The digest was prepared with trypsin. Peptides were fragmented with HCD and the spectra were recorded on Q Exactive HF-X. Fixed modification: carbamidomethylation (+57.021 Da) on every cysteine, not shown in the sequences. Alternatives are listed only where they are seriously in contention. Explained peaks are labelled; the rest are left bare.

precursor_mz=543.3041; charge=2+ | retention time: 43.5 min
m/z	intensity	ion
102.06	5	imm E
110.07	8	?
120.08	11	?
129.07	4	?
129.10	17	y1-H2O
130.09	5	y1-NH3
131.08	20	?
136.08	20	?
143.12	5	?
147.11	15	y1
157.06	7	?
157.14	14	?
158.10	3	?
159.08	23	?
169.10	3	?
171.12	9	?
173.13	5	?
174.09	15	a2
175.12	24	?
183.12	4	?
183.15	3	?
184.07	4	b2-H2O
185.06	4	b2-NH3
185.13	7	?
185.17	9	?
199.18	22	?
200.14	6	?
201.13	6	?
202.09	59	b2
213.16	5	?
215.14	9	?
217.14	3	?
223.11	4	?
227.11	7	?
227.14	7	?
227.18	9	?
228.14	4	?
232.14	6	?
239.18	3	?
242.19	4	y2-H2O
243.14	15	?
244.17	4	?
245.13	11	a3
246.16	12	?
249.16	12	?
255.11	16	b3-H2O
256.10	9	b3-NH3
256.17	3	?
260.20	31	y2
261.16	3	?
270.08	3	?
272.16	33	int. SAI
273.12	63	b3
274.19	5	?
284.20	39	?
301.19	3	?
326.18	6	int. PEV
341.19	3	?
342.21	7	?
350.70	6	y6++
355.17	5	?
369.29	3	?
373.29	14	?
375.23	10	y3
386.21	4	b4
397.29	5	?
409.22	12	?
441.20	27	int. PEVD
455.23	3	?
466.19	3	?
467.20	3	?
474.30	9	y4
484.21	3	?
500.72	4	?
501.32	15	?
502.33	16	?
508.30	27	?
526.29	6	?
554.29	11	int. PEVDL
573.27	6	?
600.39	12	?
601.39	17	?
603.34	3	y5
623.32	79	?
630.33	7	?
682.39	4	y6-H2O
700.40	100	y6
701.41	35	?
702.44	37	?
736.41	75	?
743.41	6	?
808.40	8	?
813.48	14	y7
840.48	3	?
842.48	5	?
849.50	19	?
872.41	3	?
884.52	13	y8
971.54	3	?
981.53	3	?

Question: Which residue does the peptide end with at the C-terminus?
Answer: Lysine [K].

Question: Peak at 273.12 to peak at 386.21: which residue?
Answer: It works out to 113.09, which fits leucine or isoleucine (L/I) (residue mass 113.08).

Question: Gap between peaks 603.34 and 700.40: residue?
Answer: Gap 97.06: proline (P), residue mass 97.05.

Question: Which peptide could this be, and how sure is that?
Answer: NSAIPEVDLK [99%]